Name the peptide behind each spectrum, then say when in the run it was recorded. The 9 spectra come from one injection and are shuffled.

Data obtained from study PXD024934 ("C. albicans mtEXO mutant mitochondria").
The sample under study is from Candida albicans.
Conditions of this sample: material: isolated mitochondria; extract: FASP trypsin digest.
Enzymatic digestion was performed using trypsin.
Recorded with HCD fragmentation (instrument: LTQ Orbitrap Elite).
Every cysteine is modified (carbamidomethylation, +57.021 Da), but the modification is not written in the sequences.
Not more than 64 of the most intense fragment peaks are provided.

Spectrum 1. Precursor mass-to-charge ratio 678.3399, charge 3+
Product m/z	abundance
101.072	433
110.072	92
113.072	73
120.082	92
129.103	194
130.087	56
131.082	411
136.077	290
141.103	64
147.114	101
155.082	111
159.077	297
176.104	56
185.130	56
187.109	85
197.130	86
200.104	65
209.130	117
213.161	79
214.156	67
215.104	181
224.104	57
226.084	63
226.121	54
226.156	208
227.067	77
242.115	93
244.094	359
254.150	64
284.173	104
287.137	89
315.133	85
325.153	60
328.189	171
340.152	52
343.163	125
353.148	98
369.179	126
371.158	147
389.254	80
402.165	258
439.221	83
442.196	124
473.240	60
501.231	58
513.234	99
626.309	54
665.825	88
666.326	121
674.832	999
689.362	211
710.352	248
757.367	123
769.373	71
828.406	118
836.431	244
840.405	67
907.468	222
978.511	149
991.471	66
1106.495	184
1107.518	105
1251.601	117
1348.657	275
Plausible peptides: {"SAQDVLAPGSEAAFGNENKK": 0.99}
Annotated peaks: y1 = 147.114 | y3 = 389.254 | y6 = 689.362 | y7 = 836.431 | y8 = 907.468 | y9 = 978.511 | y12 = 1251.601 | y12 2+ = 626.309 | y13 = 1348.657 | y13 2+ = 674.832 | y14 2+ = 710.352 | b2 = 159.077 | b3 = 287.137 | b4 = 402.165 | b5 = 501.231 | y1-H2O = 129.103 | y1-NH3 = 130.087 | y13-H2O 2+ = 665.825 | y13-NH3 2+ = 666.326 | a2 = 131.082 | a5 = 473.240 | internal PG = 155.082 | internal LA = 185.130 | internal DV-CO = 187.109 | internal AQ = 200.104 | internal VL = 213.161 | internal DV = 215.104 | internal PGS-H2O = 224.104 | internal APG = 226.121 | internal PGS = 242.115 | internal QD = 244.094 | internal AQD = 315.133 | internal DVL = 328.189 | internal QDV = 343.163 | internal PGSE = 371.158 | internal PGSEA = 442.196 | internal PGSEAA = 513.234 | immonium Q = 101.072 | immonium F = 120.082
Retention time: 60.5 min

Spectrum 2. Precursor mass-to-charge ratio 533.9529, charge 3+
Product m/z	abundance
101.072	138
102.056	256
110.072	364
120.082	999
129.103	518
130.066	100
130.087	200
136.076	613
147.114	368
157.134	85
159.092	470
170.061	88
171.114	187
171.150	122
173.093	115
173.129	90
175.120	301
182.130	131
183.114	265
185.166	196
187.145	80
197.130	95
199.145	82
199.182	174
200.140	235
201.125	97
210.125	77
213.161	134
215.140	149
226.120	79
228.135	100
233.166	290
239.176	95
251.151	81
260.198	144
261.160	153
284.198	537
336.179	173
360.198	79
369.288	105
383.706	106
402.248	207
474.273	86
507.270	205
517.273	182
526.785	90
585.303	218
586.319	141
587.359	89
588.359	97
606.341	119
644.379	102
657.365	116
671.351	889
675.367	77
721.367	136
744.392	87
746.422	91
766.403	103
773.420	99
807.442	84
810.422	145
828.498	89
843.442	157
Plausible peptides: {"LHRPFDIDVFNAR": 0.99}
Annotated peaks: y1 = 175.120 | y3 = 360.198 | y4 = 507.270 | y5 = 606.341 | y6 = 721.367 | b2 = 251.151 | b6 = 766.403 | b6 2+ = 383.706 | immonium H = 110.072 | immonium F = 120.082
Retention time: 88.8 min

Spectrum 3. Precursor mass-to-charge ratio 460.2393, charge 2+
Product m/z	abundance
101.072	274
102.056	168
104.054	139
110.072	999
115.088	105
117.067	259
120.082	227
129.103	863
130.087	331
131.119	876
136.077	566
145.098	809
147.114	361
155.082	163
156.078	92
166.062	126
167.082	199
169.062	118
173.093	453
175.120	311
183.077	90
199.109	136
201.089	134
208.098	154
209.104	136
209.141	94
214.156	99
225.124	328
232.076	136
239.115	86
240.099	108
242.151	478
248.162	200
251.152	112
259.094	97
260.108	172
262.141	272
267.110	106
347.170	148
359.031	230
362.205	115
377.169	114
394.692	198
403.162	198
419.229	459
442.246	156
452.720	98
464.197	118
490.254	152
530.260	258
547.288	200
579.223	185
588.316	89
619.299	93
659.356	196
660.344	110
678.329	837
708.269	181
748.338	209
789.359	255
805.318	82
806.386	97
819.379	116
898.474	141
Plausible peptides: {"LQMQGNTK": 0.99}
Annotated peaks: y1 = 147.114 | y2 = 248.162 | y3 = 362.205 | y4 = 419.229 | y5 = 547.288 | y6 = 678.329 | y7 = 806.386 | b2 = 242.151 | y1-H2O = 129.103 | y1-NH3 = 130.087 | y5-NH3 = 530.260 | y7-NH3 = 789.359 | y7-H2O 2+ = 394.692 | b2-NH3 = 225.124 | a2 = 214.156 | immonium Q = 101.072 | immonium M = 104.054
Retention time: 22.4 min

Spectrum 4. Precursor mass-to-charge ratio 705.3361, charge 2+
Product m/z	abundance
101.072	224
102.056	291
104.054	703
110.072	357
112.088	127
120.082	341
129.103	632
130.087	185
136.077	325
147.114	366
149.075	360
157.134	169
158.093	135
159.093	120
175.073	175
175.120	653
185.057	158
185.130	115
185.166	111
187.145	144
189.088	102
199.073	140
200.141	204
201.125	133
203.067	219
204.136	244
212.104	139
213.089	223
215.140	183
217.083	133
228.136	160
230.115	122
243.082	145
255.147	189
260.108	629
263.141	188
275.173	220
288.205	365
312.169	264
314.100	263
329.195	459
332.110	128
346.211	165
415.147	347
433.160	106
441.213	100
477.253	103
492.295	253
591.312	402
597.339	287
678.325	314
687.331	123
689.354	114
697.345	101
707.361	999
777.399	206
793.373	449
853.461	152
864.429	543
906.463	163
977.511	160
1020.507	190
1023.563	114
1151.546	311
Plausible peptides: {"DSETLSVSNMAAGK": 0.99}
Annotated peaks: y1 = 147.114 | y2 = 204.136 | y3 = 275.173 | y4 = 346.211 | y5 = 477.253 | y7 = 678.325 | y8 = 777.399 | y9 = 864.429 | y10 = 977.511 | b2 = 203.067 | b3 = 332.110 | b4 = 433.160 | y1-H2O = 129.103 | y1-NH3 = 130.087 | b2-H2O = 185.057 | b3-H2O = 314.100 | b4-H2O = 415.147 | a2 = 175.073 | immonium E = 102.056 | immonium M = 104.054
Retention time: 63.5 min

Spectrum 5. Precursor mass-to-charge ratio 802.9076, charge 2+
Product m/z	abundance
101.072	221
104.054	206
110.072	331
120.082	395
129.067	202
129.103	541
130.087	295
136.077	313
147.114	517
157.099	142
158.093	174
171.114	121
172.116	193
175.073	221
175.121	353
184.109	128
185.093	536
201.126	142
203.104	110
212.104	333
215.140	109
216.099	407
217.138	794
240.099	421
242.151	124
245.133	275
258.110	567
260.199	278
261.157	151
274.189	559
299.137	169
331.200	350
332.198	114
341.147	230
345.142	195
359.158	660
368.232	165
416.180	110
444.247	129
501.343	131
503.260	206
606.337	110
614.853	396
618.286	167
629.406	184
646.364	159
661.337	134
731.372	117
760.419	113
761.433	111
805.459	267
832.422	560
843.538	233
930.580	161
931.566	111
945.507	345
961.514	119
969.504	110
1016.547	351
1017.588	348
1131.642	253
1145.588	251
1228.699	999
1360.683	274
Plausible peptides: {"MISQEAITLDNDVR": 0.99}
Annotated peaks: y1 = 175.121 | y2 = 274.189 | y4 = 503.260 | y5 = 618.286 | y6 = 731.372 | y7 = 832.422 | y8 = 945.507 | y9 = 1016.547 | y10 = 1145.588 | y12 = 1360.683 | b2 = 245.133 | y1-NH3 = 158.093 | b9-H2O = 969.504 | a2 = 217.138 | internal SQE = 345.142 | internal SQEA = 416.180 | immonium Q = 101.072 | immonium M = 104.054
Another precursor seems to contribute: SSTTPNSSTIQQILK/2 at m/z 802.93, with y1 = 147.114 | b2 = 175.073 | y2 = 260.199 | y4 = 501.343 | y5 = 629.406 | y7 = 843.538 | y10 = 1131.642 | y11 = 1228.699
Retention time: 81.8 min

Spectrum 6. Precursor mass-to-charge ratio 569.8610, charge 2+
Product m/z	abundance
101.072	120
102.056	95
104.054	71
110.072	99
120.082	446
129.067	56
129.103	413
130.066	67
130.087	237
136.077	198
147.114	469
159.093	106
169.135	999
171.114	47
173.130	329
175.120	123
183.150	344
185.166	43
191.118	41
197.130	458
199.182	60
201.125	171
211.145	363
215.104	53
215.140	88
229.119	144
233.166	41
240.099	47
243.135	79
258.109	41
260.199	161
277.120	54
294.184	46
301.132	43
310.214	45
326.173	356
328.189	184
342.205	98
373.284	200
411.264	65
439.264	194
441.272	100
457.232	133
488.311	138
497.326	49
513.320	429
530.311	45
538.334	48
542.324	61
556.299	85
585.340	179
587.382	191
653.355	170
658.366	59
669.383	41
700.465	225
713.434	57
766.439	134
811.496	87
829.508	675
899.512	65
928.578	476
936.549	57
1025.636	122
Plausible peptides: {"LPVEIVDLLK": 0.99}
Annotated peaks: y1 = 147.114 | y2 = 260.199 | y3 = 373.284 | y4 = 488.311 | y5 = 587.382 | y6 = 700.465 | y7 = 829.508 | y8 = 928.578 | y9 = 1025.636 | y9 2+ = 513.320 | b2 = 211.145 | b3 = 310.214 | b7 = 766.439 | y1-H2O = 129.103 | y1-NH3 = 130.087 | y7-H2O = 811.496 | a2 = 183.150 | internal PVE = 326.173 | internal IVD = 328.189 | internal VEI = 342.205 | internal VEIV = 441.272 | internal EIVD = 457.232 | internal PVEIVD = 653.355 | immonium E = 102.056
Retention time: 137.8 min

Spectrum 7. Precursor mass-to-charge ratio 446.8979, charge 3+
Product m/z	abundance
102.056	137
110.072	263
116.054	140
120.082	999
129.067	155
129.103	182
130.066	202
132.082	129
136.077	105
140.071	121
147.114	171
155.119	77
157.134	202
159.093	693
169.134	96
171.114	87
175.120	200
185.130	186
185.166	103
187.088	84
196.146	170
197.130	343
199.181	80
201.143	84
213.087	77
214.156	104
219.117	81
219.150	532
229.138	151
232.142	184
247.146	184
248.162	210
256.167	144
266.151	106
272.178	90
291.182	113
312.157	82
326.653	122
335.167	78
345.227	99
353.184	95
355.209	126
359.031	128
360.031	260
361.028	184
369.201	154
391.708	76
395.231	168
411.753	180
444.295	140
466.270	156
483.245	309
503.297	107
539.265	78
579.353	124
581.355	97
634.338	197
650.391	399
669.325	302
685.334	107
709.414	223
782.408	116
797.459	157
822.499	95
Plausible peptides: {"QIEWLWNHGR": 0.99}
Annotated peaks: y1 = 175.120 | y2 = 232.142 | y3 = 369.201 | y4 = 483.245 | y5 = 669.325 | y5 2+ = 335.167 | y6 = 782.408 | y6 2+ = 391.708 | y5-NH3 2+ = 326.653 | b3-H2O = 353.184 | b4-H2O = 539.265 | a2 = 214.156 | immonium E = 102.056 | immonium H = 110.072 | immonium W = 159.093
Another precursor seems to contribute: ETVALLGAHVLGR/3 at m/z 445.93, with y3 = 345.227 | y4 = 444.295 | y5 = 581.355 | y7 = 709.414 | y8 = 822.499
Retention time: 86.9 min

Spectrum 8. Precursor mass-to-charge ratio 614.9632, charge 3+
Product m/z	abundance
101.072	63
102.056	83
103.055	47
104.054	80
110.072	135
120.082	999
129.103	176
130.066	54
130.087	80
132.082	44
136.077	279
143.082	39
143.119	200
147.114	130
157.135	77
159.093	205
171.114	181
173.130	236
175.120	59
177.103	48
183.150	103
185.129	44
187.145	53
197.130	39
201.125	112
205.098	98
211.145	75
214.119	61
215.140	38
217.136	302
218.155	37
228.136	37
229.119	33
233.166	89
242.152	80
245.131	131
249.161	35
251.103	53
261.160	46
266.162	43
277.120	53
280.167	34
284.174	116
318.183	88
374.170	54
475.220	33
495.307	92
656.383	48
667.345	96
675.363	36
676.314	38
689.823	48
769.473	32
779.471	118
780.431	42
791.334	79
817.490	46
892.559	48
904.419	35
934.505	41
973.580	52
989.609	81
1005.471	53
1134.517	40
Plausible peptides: {"FGIFPFETIDNYDHK": 0.99}
Annotated peaks: y1 = 147.114 | y2 = 284.174 | y5 = 676.314 | y6 = 791.334 | y7 = 904.419 | y8 = 1005.471 | y9 = 1134.517 | y11 2+ = 689.823 | b2 = 205.098 | b3 = 318.183 | y1-H2O = 129.103 | y1-NH3 = 130.087 | y2-H2O = 266.162 | a2 = 177.103 | internal PFET = 475.220 | immonium E = 102.056 | immonium H = 110.072 | immonium F = 120.082 | immonium Y = 136.077
Retention time: 135.8 min

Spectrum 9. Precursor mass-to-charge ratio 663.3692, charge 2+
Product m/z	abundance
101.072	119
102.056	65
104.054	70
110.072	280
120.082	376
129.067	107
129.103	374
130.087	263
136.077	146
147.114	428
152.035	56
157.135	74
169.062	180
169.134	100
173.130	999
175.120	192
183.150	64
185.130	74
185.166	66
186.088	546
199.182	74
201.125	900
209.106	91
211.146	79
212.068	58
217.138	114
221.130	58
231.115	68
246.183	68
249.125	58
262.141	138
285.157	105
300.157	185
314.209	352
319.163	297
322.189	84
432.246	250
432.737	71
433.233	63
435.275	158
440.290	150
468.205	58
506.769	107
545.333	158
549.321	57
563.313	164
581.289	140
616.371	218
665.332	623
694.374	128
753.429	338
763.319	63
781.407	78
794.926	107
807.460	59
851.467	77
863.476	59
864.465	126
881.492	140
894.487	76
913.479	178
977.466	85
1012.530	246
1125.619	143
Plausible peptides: {"SLLMQHALLGDK": 0.99}
Annotated peaks: y1 = 147.114 | y2 = 262.141 | y3 = 319.163 | y4 = 432.246 | y5 = 545.333 | y6 = 616.371 | y7 = 753.429 | y8 = 881.492 | y9 = 1012.530 | y9 2+ = 506.769 | y10 = 1125.619 | y10 2+ = 563.313 | b2 = 201.125 | b3 = 314.209 | b7 = 781.407 | b8 = 894.487 | y1-H2O = 129.103 | y1-NH3 = 130.087 | y8-H2O = 863.476 | y8-NH3 = 864.465 | y8-NH3 2+ = 432.737 | a2 = 173.130 | internal AL-CO = 157.135 | internal AL = 185.130 | internal HA = 209.106 | internal HAL = 322.189 | internal HALL = 435.275 | internal MQHA = 468.205 | immonium Q = 101.072 | immonium M = 104.054 | immonium H = 110.072
Retention time: 75.3 min